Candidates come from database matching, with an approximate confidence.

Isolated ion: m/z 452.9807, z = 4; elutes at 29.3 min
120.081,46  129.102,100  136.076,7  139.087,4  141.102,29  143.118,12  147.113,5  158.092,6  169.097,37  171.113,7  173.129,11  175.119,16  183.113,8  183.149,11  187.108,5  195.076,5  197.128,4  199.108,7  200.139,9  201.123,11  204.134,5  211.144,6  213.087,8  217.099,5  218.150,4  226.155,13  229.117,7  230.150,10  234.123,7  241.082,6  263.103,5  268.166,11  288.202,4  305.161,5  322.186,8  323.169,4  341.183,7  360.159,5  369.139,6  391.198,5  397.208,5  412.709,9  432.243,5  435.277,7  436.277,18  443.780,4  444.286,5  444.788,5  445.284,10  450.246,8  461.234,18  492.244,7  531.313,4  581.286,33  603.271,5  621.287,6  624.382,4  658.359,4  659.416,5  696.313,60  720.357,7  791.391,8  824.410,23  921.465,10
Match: PAVETKFDPKDMQFR
How sure: confident
Modifications: none; Theoretical neutral mass: 1807.8927 Da; Share of listed intensity explained: 57%; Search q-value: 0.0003; Observed mass: 1807.894 Da; Order not fixed by the main ion series: P1-A2, T5-D8
Marked peaks:
- imm F, 120.08
- a2+, 141.10
- AV-CO internal, 143.12
- y1-NH3+, 158.09
- b2+, 169.10
- AV internal, 171.11
- y1+, 175.12
- VE-CO internal, 201.12
- DP internal, 213.09
- PK internal, 226.16
- VE internal, 229.12
- TK internal, 230.15
- FD internal, 263.10
- b3+, 268.17
- y2-NH3+, 305.16
- y2+, 322.19
- DPK internal, 341.18
- FDP internal, 360.16
- KFD internal, 391.20
- b4+, 397.21
- y6++, 412.71
- y3+, 450.25
- y7++, 461.23
- TKFD internal, 492.24
- y4+, 581.29
- y5+, 696.31
- y6+, 824.41
- y7+, 921.47

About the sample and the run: The sample: organism: Alternaria alternata; material: resting conidia. The proteins had been digested by trypsin. Instrument for these spectra: Q Exactive.